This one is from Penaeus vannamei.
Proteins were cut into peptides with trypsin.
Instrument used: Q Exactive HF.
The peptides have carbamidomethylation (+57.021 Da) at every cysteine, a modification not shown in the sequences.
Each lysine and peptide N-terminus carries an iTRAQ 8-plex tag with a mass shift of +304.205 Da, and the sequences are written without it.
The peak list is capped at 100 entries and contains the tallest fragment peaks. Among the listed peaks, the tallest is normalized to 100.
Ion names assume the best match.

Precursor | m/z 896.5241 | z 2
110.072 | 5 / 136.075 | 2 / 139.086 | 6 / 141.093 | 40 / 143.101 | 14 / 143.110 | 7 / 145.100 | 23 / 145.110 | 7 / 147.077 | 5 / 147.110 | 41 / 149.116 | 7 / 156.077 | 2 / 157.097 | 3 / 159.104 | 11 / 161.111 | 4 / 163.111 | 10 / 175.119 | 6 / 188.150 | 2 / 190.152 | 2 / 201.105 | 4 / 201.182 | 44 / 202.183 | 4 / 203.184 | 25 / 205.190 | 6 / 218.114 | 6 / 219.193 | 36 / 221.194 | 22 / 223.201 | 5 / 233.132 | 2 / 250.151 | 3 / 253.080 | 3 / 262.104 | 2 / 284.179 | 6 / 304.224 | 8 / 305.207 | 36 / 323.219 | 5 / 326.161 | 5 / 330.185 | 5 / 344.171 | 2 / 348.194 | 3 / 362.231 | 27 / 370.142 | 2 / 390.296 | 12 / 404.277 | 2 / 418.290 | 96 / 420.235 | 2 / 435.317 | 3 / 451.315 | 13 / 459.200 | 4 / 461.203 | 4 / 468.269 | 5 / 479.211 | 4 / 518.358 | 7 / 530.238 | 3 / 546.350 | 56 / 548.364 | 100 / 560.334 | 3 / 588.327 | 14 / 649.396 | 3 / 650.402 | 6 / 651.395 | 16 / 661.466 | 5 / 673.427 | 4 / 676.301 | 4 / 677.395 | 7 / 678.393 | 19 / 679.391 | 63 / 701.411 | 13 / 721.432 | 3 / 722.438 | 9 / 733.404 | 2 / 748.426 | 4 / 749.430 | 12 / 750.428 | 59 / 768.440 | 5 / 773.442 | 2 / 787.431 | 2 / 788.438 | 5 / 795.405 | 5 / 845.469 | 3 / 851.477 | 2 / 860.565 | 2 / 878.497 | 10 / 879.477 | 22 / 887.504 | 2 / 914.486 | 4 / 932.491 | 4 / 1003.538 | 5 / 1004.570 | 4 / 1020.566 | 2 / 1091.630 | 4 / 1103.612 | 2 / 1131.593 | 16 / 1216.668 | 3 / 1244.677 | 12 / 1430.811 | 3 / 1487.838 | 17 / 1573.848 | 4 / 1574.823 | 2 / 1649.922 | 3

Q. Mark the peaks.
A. {"y1 +K": 451.32, "y2 +P": 548.36, "y3 +L": 661.47, "y5 +AQ": 860.57, "y8 +SGS": 1091.63, "y11 +PEI": 1430.81, "b1 +G": 362.23, "b3 +PE": 588.33, "b4 +I": 701.41, "b5 +S": 788.44, "b6 +G": 845.47, "b7 +S": 932.49, "b8 +A": 1003.54, "b9 +Q": 1131.59, "b10 +L": 1244.68, "b7-H2O": 914.49, "a3": 560.33, "prec-H2O^2+": 887.50}

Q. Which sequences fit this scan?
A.
  GPEISGSAQLPK (near certain, 99%)

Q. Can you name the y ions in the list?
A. y1, y2, y3, y5, y8 and y11.

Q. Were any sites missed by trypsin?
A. No missed sites.

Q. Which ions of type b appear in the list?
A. b1, b3, b4, b5, b6, b7, b8, b9 and b10.

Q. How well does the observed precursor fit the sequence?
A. Taking 896.5249 as the calculated m/z, the error equals -0.9 ppm.